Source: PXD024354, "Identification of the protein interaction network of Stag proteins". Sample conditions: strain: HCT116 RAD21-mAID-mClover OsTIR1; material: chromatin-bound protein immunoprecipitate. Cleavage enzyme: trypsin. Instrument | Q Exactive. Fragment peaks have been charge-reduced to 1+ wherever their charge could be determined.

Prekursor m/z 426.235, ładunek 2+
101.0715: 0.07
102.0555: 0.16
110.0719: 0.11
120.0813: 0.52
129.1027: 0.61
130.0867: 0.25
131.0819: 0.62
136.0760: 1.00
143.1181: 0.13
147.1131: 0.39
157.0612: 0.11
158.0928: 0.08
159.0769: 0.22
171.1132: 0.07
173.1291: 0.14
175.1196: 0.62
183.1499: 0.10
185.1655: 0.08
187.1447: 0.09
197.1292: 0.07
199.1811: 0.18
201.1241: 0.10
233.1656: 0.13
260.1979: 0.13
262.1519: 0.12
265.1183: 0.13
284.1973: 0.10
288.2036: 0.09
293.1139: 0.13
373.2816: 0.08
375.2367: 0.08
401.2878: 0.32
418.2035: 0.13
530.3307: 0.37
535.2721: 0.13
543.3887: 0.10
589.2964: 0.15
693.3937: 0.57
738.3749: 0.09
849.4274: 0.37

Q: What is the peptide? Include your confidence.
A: SAYEIIR
Est. probability: 0.99

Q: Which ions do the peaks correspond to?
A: {"136.08": "imm(Y)", "131.08": "a2+", "175.12": "y1+", "693.39": "y5+", "530.33": "y4+", "401.29": "y3+", "159.08": "b2+", "102.06": "imm(E)", "265.12": "int YE-CO", "293.11": "int YE", "288.20": "y2+", "158.09": "y1-NH3+"}

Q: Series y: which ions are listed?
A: y1, y2, y3, y4 and y5.